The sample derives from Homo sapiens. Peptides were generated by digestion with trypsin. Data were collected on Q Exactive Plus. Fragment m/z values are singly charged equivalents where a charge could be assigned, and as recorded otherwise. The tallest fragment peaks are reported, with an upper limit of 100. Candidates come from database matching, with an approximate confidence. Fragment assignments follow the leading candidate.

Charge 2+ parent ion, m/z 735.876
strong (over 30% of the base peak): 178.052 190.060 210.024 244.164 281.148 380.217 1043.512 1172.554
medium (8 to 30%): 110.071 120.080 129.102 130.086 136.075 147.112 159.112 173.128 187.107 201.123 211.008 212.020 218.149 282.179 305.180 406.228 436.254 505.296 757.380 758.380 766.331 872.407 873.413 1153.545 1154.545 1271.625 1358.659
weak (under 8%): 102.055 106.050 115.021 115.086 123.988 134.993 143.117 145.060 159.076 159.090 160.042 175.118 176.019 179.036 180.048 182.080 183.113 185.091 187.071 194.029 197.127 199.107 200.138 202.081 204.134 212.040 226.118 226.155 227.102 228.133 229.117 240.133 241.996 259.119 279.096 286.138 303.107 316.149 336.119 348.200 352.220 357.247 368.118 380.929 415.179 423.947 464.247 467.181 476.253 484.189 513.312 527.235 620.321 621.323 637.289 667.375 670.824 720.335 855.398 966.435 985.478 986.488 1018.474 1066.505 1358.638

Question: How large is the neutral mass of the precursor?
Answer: Evaluating 2 × (m/z − 1.00728) gives 1469.737 Da.

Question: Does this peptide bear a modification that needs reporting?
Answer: No modification to report.

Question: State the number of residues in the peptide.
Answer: Number of residues: 14.

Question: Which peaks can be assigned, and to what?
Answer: 147.112 [y1], 218.149 [y2], 305.180 [y3], 406.228 [y4], 505.296 [y5], 620.321 [y6], 757.380 [y7], 872.407 [y8], 201.123 [b2], 129.102 [y1-H2O], 130.086 [y1-NH3], 200.138 [y2-H2O], 1153.545 [y11-H2O], 183.113 [b2-H2O], 282.179 [b3-H2O], 173.128 [a2], 286.138 [internal VEG], 316.149 [internal SVE], 368.118 [internal DHD], 415.179 [internal EGID], 102.055 [Imm-E], 110.071 [Imm-H]

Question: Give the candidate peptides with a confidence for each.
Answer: ISVEGIDHDVTSAK (high)

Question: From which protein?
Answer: Carboxypeptidase E (CPE, P16870), residues 393 to 406.